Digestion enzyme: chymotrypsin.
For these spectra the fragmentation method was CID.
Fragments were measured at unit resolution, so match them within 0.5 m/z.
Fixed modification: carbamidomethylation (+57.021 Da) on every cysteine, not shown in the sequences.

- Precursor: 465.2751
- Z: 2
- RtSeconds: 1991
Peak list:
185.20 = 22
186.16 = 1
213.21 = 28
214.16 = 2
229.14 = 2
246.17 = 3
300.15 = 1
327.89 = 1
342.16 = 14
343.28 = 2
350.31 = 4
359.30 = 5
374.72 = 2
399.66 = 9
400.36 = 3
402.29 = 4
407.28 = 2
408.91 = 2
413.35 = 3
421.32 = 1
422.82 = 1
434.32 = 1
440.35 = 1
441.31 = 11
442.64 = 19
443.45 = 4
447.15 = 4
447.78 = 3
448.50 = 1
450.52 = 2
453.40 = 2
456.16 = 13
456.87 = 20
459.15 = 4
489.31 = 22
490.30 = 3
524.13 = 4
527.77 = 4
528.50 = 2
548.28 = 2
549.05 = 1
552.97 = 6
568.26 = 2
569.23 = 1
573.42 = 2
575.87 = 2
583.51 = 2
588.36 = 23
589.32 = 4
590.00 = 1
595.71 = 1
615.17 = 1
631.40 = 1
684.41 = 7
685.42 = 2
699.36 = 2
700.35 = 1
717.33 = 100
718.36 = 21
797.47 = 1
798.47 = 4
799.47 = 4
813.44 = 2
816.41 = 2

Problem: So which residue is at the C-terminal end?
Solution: L/I (leucine or isoleucine).

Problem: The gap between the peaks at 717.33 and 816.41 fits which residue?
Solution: The separation is 99.08, consistent with valine (V) at residue mass 99.07.

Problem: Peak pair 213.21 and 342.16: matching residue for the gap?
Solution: The residue mass of glutamate (E) is 129.04, which matches the gap of 128.95.

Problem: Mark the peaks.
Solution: a2 (185.20); b2 (213.21); y2 (246.17); b3 (342.16); y6++ (359.30); b7++ or y7-H2O++ (399.66); y3 (402.29); a4 (413.35); b4 (441.31); p-H2O++ (456.16); y4 (489.31); y4 isotope (490.30); y5 (588.36); y5 isotope (589.32); b6 (684.41); b6 isotope (685.42); y6 (717.33); y6 isotope (718.36); y7 (816.41)

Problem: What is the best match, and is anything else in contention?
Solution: LVEVSRNL
Reliability: firm